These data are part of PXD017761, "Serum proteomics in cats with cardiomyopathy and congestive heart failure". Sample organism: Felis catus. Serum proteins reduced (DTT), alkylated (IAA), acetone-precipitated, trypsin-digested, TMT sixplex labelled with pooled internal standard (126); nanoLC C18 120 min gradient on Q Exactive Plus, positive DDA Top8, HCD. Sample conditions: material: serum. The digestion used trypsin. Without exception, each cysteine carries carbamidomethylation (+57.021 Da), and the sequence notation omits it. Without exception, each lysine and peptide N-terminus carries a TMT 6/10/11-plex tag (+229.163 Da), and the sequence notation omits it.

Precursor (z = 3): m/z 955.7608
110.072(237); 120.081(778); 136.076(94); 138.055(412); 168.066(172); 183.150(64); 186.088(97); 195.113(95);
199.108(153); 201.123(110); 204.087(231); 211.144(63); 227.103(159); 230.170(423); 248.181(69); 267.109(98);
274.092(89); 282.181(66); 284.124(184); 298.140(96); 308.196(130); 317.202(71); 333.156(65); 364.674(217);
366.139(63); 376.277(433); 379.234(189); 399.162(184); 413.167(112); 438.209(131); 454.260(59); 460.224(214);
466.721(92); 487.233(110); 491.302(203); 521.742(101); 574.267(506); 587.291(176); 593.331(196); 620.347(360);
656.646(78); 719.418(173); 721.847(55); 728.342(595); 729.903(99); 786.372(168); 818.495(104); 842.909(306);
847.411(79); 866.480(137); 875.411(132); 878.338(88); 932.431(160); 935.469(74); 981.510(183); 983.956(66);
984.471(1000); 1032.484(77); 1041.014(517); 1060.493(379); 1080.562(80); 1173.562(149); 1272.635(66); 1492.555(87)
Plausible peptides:
1. DDNPGFGQLVTPEADAMCTAFHEN (fairly confident)
PTMs: only the fixed ones
Molecular formula: C119[13C]4H182N31[15N]O43S2
Calculated mass: 2864.2584 Da
Error: +0.7 ppm
Matched intensity: 37%
Taxon: Felis catus
Measured neutral mass: 2864.261 Da
Fragment matches:
m/z 399.162: y3
m/z 878.338: y7
m/z 460.224: b2
m/z 574.267: b3
m/z 728.342: b5
m/z 875.411: b6
m/z 932.431: b7
m/z 1060.493: b8
m/z 1173.562: b9
m/z 1272.635: b10
m/z 317.202: a1
m/z 847.411: a6
m/z 298.140: internal-PEA
m/z 333.156: internal-FGQ
m/z 413.167: internal-PEAD
m/z 487.233: internal-PGFGQ
m/z 110.072: imm H
m/z 120.081: imm F
m/z 230.170: tag ion